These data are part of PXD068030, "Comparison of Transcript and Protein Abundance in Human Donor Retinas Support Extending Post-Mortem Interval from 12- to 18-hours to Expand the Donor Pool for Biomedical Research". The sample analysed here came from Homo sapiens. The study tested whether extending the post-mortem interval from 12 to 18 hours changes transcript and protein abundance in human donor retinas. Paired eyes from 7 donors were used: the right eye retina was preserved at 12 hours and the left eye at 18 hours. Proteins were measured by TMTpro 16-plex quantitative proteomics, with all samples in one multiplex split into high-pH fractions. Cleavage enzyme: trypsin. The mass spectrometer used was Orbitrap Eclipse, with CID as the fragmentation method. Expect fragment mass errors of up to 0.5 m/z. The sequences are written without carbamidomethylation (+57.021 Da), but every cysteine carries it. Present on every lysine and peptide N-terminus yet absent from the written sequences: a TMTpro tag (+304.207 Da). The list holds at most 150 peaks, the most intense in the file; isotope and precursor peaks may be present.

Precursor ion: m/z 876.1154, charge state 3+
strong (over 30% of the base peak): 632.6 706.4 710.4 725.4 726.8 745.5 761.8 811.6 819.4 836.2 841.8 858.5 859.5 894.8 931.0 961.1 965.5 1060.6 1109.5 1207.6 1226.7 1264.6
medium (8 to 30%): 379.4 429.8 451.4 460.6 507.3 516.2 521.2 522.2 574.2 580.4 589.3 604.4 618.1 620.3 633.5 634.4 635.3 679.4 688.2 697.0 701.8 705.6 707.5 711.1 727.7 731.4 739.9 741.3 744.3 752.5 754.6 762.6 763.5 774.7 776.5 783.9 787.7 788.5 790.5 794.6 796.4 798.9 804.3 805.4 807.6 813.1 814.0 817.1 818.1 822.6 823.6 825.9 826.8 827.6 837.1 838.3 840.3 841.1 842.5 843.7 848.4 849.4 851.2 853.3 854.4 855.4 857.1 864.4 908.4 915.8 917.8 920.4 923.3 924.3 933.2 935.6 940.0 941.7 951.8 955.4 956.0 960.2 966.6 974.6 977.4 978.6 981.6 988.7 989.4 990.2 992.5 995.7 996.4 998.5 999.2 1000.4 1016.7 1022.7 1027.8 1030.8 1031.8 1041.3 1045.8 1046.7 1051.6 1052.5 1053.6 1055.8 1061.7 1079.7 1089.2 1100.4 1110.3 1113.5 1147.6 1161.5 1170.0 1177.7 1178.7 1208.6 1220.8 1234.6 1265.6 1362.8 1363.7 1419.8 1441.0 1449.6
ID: DVIILGDFGQGPDSNDYDILR (99%)
Calculated monoisotopic mass: 2625.3247 Da
Error: -0.1 ppm
Bond coverage: 10 of 20
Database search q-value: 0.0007
Protein's organism: Homo sapiens
Annotated peaks:
mz,ion
604.4,a3 or y10(2+)
632.6,y11(2+)
679.4,y5
697.0,y12(2+)
710.4,b11(2+)
725.4,y13(2+)
745.5,b4
798.9,y14(2+)
858.5,b5
859.5,b5 M+1
908.4,y7
941.7,y17(2+)
965.5,b16-H2O(2+)
974.6,b16(2+)
1177.7,b8
1178.7,b8 M+1
1207.6,y10
1208.6,y10 M+1
1226.7,b20(2+)
1234.6,b9
1264.6,y11
1265.6,y11 M+1
1362.8,b10
1363.7,b10 M+1
1419.8,b11
1449.6,y13